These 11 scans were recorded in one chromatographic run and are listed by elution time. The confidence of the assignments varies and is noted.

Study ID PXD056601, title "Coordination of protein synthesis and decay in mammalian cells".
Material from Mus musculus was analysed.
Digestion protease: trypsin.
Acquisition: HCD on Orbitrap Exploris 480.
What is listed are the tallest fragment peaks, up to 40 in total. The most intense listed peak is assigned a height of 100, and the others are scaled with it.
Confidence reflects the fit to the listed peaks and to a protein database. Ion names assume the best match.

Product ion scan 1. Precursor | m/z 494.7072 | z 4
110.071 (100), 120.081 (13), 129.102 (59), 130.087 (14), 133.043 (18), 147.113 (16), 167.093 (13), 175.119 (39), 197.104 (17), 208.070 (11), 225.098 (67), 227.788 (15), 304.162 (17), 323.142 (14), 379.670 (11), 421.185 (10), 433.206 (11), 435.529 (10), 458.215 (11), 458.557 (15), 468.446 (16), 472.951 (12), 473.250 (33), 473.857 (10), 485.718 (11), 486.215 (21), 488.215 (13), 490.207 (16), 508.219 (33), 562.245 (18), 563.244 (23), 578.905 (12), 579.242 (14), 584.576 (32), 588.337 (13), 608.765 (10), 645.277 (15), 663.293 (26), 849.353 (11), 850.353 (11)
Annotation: {"147.113": "y1", "421.185": "y4", "508.219": "y5", "645.277": "y6", "323.142": "y6 2+", "584.576": "y15 3+", "472.951": "y16 4+", "225.098": "b2", "490.207": "b12 3+", "129.102": "y1-H2O", "130.087": "y1-NH3", "197.104": "a2", "110.071": "H immonium", "133.043": "C(cam) immonium"}
Peptide candidates:
1. SHTGDRPYQC[+57.0215]EHSGC[+57.0215]GK: probable
Mods: carbamidomethylation on C10 and carbamidomethylation on C15; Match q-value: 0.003; Order not fixed by the main ion series: T3-E11, G14-G16
Probably co-isolated: KHHLDGETEEER, charge 3, m/z 493.90; its peaks: y1 175.119, y2 304.162, y3 433.206, y4 562.245, y5 663.293, y7 849.353

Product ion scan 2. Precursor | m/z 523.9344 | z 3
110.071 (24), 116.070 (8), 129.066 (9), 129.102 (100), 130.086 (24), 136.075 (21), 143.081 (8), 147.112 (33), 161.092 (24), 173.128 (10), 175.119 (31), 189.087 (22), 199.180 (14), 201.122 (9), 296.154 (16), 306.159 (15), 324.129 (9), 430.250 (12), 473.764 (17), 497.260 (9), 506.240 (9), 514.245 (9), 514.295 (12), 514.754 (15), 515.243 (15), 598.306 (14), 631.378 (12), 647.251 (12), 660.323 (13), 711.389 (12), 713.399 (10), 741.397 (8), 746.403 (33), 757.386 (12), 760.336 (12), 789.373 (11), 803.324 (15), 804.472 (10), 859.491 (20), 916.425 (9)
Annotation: {"175.119": "y1", "497.260": "y4", "598.306": "y5", "711.389": "y6", "647.251": "b6", "324.129": "b6 2+", "760.336": "b7", "110.071": "H immonium"}
Peptide candidates:
1. HGHEGEIVITGQHR: probable
Mods: none; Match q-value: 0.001; Order not fixed by the main ion series: H1-E6, G11-H13
Probably co-isolated: TSIDKDIQK, charge 2, m/z 524.29; its peaks: y1 147.112, b2 189.087, y5 631.378, b6 660.323, y6 746.403, y7 859.491

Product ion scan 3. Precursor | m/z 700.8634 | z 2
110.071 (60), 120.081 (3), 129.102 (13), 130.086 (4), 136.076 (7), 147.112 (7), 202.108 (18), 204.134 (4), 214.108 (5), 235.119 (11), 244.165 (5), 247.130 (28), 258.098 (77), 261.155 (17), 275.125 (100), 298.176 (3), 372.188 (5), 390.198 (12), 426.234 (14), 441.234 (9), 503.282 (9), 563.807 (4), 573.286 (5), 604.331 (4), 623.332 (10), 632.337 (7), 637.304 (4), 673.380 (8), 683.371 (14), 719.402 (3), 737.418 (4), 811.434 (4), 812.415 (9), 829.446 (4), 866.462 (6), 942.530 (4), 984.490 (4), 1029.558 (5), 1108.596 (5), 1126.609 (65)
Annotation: {"147.112": "y1", "204.134": "y2", "261.155": "y3", "390.198": "y4", "503.282": "y5", "604.331": "y6", "829.446": "y8", "942.530": "y9", "1029.558": "y10", "1126.609": "y11", "563.807": "y11 2+", "632.337": "y12 2+", "275.125": "b2", "129.102": "y1-H2O", "130.086": "y1-NH3", "372.188": "y4-H2O", "683.371": "y7-H2O", "811.434": "y8-H2O", "812.415": "y8-NH3", "1108.596": "y11-H2O", "623.332": "y12-H2O 2+", "247.130": "a2", "235.119": "int(HP)", "298.176": "int(PSI)", "426.234": "int(PSIQ)", "441.234": "int(PTLE)", "110.071": "H immonium"}
Peptide candidates:
1. HHPSIQPTLEGGK: secure
Mods: none; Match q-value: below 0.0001; Order not fixed by the main ion series: Q6-P7

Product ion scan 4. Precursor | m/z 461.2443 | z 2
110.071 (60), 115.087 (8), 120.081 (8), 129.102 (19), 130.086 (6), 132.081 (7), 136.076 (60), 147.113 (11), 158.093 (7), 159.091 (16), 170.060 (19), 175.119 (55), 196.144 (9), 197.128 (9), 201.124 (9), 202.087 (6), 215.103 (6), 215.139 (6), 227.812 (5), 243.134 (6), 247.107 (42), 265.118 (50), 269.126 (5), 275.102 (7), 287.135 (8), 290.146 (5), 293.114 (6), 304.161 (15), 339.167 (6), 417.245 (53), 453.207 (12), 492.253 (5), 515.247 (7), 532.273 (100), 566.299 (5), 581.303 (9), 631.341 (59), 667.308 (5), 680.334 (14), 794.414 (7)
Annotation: {"175.119": "y1", "290.146": "y2", "453.207": "y3", "566.299": "y4", "680.334": "y5", "158.093": "y1-NH3", "339.167": "b3-NH3", "136.076": "Y immonium"}
Peptide candidates:
1. QLNLYDR: secure
Mods: none; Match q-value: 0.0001; Order not fixed by the main ion series: Q1-L2

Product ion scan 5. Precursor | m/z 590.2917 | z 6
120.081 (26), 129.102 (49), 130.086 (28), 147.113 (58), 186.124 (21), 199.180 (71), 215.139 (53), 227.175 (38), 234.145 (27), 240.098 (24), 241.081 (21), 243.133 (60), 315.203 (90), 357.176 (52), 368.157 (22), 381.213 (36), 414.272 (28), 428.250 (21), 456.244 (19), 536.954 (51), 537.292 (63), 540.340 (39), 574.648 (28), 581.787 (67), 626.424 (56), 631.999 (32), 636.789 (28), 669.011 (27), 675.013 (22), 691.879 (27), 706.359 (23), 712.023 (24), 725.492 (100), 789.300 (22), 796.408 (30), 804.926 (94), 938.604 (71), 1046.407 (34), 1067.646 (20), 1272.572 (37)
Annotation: {"147.113": "y1", "234.145": "y2", "381.213": "y3", "691.879": "y12 2+", "804.926": "y14 2+", "536.954": "y14 3+", "574.648": "y15 3+", "631.999": "y17 3+", "675.013": "y18 3+", "227.175": "b2", "1272.572": "b10", "636.789": "b10 2+", "129.102": "y1-H2O", "130.086": "y1-NH3", "796.408": "y14-NH3 2+", "199.180": "a2", "120.081": "F immonium", "537.292": "y14 3+ iso1"}
Peptide candidates:
1. LLEQWEKDDDIEEGDLPEHKRPSAPIDFSK: probable
Mods: none; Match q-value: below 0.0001; Order not fixed by the main ion series: E3-D10, I11-E12, G14-D15, P17-E18, H19-D27

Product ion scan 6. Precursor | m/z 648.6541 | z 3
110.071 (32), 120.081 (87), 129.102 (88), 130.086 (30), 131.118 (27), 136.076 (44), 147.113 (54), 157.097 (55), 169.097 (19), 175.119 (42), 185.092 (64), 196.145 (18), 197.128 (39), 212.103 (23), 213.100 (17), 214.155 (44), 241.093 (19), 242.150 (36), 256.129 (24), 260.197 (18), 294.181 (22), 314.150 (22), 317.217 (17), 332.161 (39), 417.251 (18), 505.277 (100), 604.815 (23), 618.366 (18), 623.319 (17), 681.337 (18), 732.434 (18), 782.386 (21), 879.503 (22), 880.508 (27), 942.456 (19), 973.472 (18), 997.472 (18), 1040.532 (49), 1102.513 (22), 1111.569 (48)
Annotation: {"175.119": "y1", "681.337": "y5", "782.386": "y6", "997.472": "y8", "623.319": "b12-H2O 2+", "120.081": "F immonium"}
Peptide candidates:
1. FASSKDPTISQTFMLDR: probable
Mods: none; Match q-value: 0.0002; Order not fixed by the main ion series: F1-I9, S10-Q11, F13-D16

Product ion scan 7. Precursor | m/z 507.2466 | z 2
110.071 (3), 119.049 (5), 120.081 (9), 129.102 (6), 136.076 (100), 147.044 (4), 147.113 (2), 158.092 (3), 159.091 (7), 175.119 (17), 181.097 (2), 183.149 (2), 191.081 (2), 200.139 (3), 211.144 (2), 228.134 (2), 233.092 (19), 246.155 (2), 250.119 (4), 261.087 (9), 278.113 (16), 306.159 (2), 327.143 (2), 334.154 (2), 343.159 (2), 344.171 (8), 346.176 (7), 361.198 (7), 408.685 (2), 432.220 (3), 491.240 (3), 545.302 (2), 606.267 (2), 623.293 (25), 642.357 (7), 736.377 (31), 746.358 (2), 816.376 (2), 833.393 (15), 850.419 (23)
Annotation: {"175.119": "y1", "361.198": "y2", "623.293": "y4", "736.377": "y5", "850.419": "y6", "278.113": "b2", "158.092": "y1-NH3", "344.171": "y2-NH3", "491.240": "y3-NH3", "606.267": "y4-NH3", "833.393": "y6-NH3", "261.087": "b2-NH3", "250.119": "a2", "200.139": "int(NL-CO)", "228.134": "int(NL)", "306.159": "int(FW-CO)", "334.154": "int(FW)", "343.159": "int(NLD)", "120.081": "F immonium", "136.076": "Y immonium", "159.091": "W immonium"}
Peptide candidates:
1. YNLDFWR: secure
Mods: none; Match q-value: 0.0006; Order not fixed by the main ion series: D4-F5

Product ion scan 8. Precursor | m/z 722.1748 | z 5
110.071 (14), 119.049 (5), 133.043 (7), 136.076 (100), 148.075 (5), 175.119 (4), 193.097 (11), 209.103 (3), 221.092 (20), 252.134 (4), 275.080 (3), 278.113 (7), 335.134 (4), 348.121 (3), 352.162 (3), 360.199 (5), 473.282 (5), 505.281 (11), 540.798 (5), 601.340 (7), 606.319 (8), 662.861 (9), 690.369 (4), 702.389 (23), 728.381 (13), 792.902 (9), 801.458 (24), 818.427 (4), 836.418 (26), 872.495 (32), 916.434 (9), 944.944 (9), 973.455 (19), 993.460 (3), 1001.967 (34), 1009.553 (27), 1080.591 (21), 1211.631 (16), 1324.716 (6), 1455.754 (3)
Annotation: {"690.369": "y6", "818.427": "y7", "110.071": "H immonium"}
Peptide candidates:
1. STQGAEEVLKTHEEQLKEAQAVPATLQELEATK: uncertain

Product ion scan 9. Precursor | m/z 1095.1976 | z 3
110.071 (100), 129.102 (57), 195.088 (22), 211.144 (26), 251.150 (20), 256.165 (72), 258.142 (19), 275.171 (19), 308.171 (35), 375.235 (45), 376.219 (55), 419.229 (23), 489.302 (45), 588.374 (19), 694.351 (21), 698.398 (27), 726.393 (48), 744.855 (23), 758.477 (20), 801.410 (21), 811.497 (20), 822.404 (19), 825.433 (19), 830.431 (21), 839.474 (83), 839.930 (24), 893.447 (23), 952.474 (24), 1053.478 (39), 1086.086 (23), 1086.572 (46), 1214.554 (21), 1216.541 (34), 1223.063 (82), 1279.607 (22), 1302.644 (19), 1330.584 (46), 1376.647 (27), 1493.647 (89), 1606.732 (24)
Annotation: {"375.235": "y3", "694.351": "y6", "822.404": "y7", "893.447": "y8", "1053.478": "y9", "1216.541": "y10", "1330.584": "y11", "1493.647": "y12", "1606.732": "y13", "1223.063": "y21 2+", "1279.607": "y22 2+", "1376.647": "y24 2+", "256.165": "b3", "419.229": "b4", "726.393": "b7", "839.474": "b8", "1214.554": "y21-NH3 2+", "830.431": "b16-H2O 2+", "129.102": "a2", "698.398": "a7", "195.088": "int(GH)", "211.144": "int(LP)", "251.150": "int(HL)", "308.171": "int(LGH)", "110.071": "H immonium"}
Peptide candidates:
1. GVVYLGHLPSTLSESHIYNYC[+57.0215]AQFGDISR: secure
Mods: carbamidomethylation on C21; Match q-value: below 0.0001; Order not fixed by the main ion series: G1-V3, G6-H7, P9-H16, F24-D26, I27-R29
Probably co-isolated: KLGGTIDDC[+57.0215]ELVEGLVLTQK, charge 2, m/z 1094.58; its peaks: y2 275.171, y3 376.219, y4 489.302, y5 588.374, y7 758.477

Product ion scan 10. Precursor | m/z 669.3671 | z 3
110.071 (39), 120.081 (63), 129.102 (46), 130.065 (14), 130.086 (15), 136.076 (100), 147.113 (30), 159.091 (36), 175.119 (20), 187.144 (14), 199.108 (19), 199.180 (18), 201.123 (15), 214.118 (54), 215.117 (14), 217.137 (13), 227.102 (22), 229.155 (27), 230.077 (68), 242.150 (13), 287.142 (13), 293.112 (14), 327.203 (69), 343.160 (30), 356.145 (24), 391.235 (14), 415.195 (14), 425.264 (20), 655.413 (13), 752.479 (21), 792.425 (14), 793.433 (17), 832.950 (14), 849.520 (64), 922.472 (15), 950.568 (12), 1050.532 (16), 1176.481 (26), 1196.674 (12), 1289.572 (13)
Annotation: {"147.113": "y1", "655.413": "y6", "849.520": "y8", "425.264": "y8 2+", "950.568": "y9", "230.077": "b2", "343.160": "b3", "129.102": "y1-H2O", "130.086": "y1-NH3", "415.195": "int(WVE)", "159.091": "W immonium"}
Peptide candidates:
1. DNLLWVEWTPPPKPVSK: probable
Mods: none; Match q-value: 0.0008; Order not fixed by the main ion series: D1-N2, L4-W8, P12-S16

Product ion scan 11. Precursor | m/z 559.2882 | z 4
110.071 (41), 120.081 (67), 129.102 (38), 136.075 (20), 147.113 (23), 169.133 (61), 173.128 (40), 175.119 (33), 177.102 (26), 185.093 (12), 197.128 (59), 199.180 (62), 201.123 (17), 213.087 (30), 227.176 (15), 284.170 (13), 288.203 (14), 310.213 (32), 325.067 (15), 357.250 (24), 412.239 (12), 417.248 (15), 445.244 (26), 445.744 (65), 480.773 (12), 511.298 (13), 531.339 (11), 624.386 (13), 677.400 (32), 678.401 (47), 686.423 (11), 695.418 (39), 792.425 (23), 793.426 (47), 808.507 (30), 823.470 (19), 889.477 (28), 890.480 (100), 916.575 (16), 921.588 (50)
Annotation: {"175.119": "y1", "686.423": "y6", "823.470": "y7", "412.239": "y7 2+", "480.773": "y8 2+", "177.102": "a2", "110.071": "H immonium", "120.081": "F immonium"}
Peptide candidates:
1. GFQQQDSQELLHHLLDAVR: uncertain
Probably co-isolated: LLPDFLLER, charge 2, m/z 558.33; its peaks: b2 227.176, y3 417.248, y5 677.400, y6 792.425, y7 889.477